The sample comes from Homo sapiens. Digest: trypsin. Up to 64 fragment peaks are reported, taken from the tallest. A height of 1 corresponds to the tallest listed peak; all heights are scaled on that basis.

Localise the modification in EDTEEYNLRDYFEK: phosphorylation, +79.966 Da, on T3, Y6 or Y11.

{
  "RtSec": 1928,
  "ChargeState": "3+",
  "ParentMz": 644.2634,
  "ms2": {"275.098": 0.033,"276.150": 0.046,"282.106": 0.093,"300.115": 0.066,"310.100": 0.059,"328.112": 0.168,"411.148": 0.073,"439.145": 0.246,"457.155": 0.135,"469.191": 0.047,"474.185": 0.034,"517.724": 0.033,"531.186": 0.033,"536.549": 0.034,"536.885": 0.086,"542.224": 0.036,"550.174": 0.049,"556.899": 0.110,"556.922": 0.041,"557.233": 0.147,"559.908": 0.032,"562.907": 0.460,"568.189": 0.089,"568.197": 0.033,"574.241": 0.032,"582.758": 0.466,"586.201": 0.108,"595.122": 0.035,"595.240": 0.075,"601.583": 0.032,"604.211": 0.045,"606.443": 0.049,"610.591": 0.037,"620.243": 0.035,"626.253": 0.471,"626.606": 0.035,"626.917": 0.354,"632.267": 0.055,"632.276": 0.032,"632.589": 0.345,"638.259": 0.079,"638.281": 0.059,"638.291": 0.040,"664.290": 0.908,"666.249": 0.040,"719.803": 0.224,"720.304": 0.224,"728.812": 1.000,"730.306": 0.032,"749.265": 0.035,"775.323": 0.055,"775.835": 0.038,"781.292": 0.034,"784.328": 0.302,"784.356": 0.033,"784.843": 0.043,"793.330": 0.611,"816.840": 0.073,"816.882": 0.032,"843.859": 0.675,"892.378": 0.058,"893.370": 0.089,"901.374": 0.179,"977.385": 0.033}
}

Checked against y6 2+ at 469.191, y8 2+ at 582.758 and y4 at 666.249: Y11 fits, no fit for Y6. ion(s): y9 2+ at 664.290, y10 2+ at 728.812 and y11 2+ at 793.330 | fits: Y11 | does not fit: T3. The peptide is EDTEEYNLRDY(+79.97)FEK, with the modification on Y11.

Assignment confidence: 0.99
Fragment matches: 276.150 -> y2 +EK | 666.249 -> y4 +Y(+79.97)F | 781.292 -> y5 +D | 469.191 -> y6 2+ +R | 582.758 -> y8 2+ +NL | 664.290 -> y9 2+ +Y | 728.812 -> y10 2+ +E | 793.330 -> y11 2+ +E | 843.859 -> y12 2+ +T | 562.907 -> y12 3+ | 901.374 -> y13 2+ +D | 604.211 -> b5 | 574.241 -> y8-NH3 2+ | 719.803 -> y10-H2O 2+ | 720.304 -> y10-NH3 2+ | 784.328 -> y11-H2O 2+ | 892.378 -> y13-H2O 2+ | 328.112 -> b3-H2O | 457.155 -> b4-H2O | 586.201 -> b5-H2O | 749.265 -> b6-H2O | 977.385 -> b8-NH3 | 638.259 -> precursor-H2O 3+